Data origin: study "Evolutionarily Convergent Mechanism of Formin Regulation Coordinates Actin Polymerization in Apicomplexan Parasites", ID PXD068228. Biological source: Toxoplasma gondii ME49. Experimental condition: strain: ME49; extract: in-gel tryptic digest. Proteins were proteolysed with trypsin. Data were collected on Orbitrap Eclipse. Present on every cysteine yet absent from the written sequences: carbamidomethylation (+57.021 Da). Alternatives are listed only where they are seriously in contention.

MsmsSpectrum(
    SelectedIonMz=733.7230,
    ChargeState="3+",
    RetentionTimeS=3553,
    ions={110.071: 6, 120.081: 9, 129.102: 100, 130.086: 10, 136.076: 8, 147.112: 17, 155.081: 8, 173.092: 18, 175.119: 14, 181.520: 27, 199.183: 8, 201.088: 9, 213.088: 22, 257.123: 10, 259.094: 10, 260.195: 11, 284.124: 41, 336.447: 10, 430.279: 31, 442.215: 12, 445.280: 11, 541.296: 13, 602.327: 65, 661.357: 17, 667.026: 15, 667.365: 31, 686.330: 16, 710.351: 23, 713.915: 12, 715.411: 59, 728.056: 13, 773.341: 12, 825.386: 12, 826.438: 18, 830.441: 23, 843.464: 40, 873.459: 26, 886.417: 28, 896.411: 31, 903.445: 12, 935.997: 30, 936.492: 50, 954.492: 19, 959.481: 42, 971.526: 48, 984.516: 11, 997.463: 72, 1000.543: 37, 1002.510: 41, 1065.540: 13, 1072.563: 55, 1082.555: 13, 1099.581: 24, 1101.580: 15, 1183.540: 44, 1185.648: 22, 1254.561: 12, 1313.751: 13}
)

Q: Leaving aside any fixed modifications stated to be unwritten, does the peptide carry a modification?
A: The answer is no.

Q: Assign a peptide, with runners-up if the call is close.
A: AEKGEEEIKILEEQQNALK - 99%

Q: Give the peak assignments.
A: 129.102 = y1-H2O | 130.086 = y1-NH3 | 147.112 = y1 | 173.092 = a2 | 201.088 = b2 | 260.195 = y2 | 445.280 = y4 | 667.026 = y17 3+ | 667.365 = y17 3+ iso1 | 713.915 = y12 2+ | 728.056 = precursor-NH3 3+ | 773.341 = b7 | 830.441 = y7 | 886.417 = b8 | 935.997 = y16 2+ | 936.492 = y16 2+ iso1 | 959.481 = y8 | 1072.563 = y9 | 1185.648 = y10 | 1313.751 = y11